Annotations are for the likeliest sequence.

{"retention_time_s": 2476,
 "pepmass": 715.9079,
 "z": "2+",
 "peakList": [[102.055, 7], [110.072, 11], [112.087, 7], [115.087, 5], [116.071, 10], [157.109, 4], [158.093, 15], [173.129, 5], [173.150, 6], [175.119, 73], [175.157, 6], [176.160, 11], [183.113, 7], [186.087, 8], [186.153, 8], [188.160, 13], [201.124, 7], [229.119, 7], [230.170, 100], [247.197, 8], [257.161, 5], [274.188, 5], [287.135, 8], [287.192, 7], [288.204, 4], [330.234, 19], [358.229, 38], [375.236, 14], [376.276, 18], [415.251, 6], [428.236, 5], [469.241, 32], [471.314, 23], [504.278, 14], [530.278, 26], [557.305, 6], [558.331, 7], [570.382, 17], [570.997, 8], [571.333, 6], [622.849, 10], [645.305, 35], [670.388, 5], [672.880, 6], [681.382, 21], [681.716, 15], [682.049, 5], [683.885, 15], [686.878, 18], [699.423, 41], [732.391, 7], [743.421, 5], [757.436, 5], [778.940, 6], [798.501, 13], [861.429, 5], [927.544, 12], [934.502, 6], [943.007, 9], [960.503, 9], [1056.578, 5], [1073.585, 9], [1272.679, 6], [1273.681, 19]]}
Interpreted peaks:
102.055 imm. E
112.087 imm. R-NH3
157.109 y1-H2O
158.093 y1-NH3
175.119 y1
230.170 tag ion
257.161 y2-NH3
274.188 y2
330.234 a1
358.229 b1
375.236 y3
471.314 b2
504.278 y4
570.382 b3
699.423 b4
732.391 y6
861.429 y7
927.544 b6
960.503 y8
1056.578 b7
1073.585 y9
Candidates, best first:
1) [+229.1629]-QLVEVEETVR | 0.99
Formula: C59[13C]4H108N15[15N]O21 | Theoretical neutral mass: 1429.7979 Da | Error: +2.3 ppm | Matched intensity: 49% | Backbone bonds with an ion: 8 of 9 | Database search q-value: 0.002 | Precursor neutral mass: 1429.801 Da | Order taken from the database: V5-E6

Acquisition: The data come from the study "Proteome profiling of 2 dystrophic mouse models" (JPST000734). Taxonomy: Mus musculus. Sample conditions: strain: C57BL/6 background; material: tibialis anterior muscle; health: mixed: healthy and Duchenne muscular dystrophy models; time: 16 weeks of age; multiplexed genotypes: wild type, mdx, mdx52 (3 mice each); fraction: IEF fraction 35. For digestion, trypsin was used. Recorded with HCD fragmentation (instrument: Q Exactive).